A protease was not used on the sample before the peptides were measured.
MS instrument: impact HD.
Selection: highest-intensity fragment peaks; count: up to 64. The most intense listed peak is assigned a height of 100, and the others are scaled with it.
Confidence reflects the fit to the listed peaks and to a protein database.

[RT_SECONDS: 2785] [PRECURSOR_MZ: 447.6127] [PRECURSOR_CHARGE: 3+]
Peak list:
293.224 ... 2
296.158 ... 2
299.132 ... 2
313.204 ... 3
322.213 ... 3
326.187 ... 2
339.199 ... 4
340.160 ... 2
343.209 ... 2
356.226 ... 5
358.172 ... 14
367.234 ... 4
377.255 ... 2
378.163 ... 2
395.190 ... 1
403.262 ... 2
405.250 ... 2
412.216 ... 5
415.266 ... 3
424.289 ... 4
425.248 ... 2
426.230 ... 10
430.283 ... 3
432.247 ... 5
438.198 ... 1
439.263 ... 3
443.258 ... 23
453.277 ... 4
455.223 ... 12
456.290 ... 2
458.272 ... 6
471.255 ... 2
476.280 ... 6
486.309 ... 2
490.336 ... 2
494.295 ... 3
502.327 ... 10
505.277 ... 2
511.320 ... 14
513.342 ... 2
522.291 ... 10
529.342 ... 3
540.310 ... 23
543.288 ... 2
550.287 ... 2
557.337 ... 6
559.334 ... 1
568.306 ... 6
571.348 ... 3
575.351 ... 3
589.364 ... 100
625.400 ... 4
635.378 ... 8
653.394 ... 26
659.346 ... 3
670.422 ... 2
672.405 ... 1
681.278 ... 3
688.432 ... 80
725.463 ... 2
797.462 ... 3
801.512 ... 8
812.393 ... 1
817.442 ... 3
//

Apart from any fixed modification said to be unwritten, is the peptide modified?
No reportable modification.

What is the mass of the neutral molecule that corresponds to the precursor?
M = (m/z − 1.00728) × 3 = 1339.816 Da.

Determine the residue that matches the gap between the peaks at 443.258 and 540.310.
They sit 97.052 apart, and that matches proline (P) (residue mass 97.053).

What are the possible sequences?
1) LKNSPLVSRLTL 0.99

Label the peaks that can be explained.
ion	m/z
internal NSP	299.132
b3-NH3+	339.199
internal VSR	343.209
b3+	356.226
internal NSPL	412.216
a4+	415.266
b4-H2O+	425.248
b4-NH3+	426.230
b4+	443.258
internal LVSR	456.290
internal SRLT	458.272
y4+	502.327
b5+	540.310
y5-H2O+	571.348
y5+	589.364
a6+	625.400
b6-H2O+	635.378
b6+	653.394
y6-H2O+	670.422
y6+	688.432
y7+	801.512

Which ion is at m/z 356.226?
m/z 356.226 represents b3+, namely the first 3 residues (LKN), charge 1+.

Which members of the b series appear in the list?
b3, b4, b5 and b6.

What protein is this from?
Malate dehydrogenase (Cadr_000023726, A0A5N4CXG3), residues 44 to 55.

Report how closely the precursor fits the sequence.
Against the calculated m/z of 447.6135, the error is -1.8 ppm.